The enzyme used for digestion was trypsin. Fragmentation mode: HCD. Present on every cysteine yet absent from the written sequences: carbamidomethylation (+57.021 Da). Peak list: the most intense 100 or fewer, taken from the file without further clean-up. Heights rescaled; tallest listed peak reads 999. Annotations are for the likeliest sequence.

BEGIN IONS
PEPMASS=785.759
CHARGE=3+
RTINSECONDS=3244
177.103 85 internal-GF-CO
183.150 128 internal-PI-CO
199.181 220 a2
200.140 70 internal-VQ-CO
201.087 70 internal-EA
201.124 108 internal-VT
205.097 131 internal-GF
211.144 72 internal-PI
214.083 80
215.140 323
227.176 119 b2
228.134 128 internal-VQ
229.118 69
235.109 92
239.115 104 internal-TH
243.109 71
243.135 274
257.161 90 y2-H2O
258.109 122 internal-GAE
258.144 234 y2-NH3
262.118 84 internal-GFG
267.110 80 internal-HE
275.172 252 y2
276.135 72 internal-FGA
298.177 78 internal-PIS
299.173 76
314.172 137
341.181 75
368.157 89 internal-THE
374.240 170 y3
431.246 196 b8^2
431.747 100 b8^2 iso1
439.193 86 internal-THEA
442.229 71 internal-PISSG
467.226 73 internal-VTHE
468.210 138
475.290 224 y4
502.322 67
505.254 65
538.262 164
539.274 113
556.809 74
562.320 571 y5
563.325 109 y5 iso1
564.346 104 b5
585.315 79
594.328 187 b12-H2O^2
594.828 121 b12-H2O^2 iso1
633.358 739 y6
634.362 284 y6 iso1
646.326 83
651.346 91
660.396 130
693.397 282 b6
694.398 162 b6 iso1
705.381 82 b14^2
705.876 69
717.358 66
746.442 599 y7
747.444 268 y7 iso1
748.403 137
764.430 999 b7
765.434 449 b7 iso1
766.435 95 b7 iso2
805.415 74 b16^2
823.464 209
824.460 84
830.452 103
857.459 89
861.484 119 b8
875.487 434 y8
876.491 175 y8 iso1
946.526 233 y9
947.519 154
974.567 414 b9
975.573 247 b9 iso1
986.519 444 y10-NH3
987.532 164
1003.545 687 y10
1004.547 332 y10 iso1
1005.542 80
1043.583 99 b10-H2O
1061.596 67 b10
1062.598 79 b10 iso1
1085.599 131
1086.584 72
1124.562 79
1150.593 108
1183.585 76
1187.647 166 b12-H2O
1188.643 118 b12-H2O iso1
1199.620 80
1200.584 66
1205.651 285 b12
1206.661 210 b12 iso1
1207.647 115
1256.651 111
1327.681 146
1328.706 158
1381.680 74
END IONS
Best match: LIVTHEAPISSGFGAEIASTVQK 99%
Modified residues: none
Chemical formula: C105H171N27O34
Explained intensity: 73%
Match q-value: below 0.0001
Measured neutral mass: 2354.255 Da
Order taken from the database: V3-H5, S11-G12, Q22-K23
Looks chimeric with: LEAGNVYYSALEIK (2+), giving b2 243.135, b3 314.172, y4 502.322, y6 660.396, y11 1256.651